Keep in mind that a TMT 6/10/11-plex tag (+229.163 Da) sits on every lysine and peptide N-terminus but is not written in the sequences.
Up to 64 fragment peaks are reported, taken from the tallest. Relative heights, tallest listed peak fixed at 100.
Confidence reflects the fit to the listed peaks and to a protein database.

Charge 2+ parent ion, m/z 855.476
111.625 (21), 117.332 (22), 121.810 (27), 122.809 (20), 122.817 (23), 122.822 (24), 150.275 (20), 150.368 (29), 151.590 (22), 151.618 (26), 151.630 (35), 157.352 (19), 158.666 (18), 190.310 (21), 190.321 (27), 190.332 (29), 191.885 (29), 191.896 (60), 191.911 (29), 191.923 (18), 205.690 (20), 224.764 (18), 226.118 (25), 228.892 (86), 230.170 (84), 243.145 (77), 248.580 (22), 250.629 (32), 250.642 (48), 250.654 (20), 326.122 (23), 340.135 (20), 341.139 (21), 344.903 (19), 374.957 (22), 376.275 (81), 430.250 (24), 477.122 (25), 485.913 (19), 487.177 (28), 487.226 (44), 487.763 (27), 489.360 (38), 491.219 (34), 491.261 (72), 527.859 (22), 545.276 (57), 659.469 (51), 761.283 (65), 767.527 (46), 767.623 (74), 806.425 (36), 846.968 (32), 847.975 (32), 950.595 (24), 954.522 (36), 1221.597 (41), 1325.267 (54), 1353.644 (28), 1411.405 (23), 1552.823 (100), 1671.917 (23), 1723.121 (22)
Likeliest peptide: AEDSQYQGIIK, high
Elemental formula: C70[13C]8H126N16[15N]2O24
Theoretical neutral mass: 1708.9401 Da
Bonds covered: 6 of 10
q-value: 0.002
Order not fixed by the main ion series: A1-E2, S4-Q5, Y6-Q7, G8-I9
Fragment ions: tag ion (230.170), y1 (376.275), b2 (430.250), y2 (489.360), b3 (545.276), y4 (659.469), precursor-17^2+ (846.968), y6 (950.595), b9 (1221.597)

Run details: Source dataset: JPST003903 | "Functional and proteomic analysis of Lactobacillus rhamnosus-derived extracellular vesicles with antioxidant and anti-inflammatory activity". The sample material stems from Lacticaseibacillus rhamnosus. The proteins had been digested by trypsin. The data were collected using HCD fragmentation.